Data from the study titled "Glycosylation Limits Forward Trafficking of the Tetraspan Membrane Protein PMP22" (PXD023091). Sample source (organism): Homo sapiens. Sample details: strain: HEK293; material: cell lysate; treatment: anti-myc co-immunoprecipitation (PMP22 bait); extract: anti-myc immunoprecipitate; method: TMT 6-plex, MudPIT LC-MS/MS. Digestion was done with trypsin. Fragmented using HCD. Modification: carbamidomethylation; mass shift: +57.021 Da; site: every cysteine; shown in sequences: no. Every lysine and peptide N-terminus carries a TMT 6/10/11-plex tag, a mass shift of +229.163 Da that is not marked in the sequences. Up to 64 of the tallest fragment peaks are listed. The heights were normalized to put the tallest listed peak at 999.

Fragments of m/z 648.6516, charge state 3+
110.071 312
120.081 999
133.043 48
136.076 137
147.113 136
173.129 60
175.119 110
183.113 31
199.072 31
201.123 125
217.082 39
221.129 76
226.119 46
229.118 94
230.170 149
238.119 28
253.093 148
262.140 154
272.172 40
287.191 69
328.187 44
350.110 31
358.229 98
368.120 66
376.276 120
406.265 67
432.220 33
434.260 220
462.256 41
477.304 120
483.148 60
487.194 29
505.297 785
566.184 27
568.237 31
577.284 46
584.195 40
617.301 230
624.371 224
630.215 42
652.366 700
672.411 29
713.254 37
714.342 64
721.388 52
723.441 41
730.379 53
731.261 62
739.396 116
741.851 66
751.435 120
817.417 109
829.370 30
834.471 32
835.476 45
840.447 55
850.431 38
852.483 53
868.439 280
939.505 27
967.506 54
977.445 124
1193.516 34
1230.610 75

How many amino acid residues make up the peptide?
14 residues.

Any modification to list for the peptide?
Negative.

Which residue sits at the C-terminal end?
It is arginine (R).

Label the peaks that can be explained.
m/z 175.119: y1
m/z 432.220: y3
m/z 617.301: y5
m/z 730.379: y6
m/z 817.417: y7
m/z 977.445: y8
m/z 358.229: b1
m/z 505.297: b2
m/z 652.366: b3
m/z 739.396: b4
m/z 868.439: b5
m/z 967.506: b6
m/z 721.388: b4-H2O
m/z 850.431: b5-H2O
m/z 477.304: a2
m/z 624.371: a3
m/z 840.447: a5
m/z 173.129: int SL-CO
m/z 183.113: int SL-H2O
m/z 199.072: int SE-H2O
m/z 201.123: int SL
m/z 217.082: int SE
m/z 229.118: int EV
m/z 120.081: Imm-F
m/z 133.043: Imm-C(cam)
m/z 230.170: intact tag

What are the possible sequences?
QFFSEVCSLGQQER
Estimated probability: 99%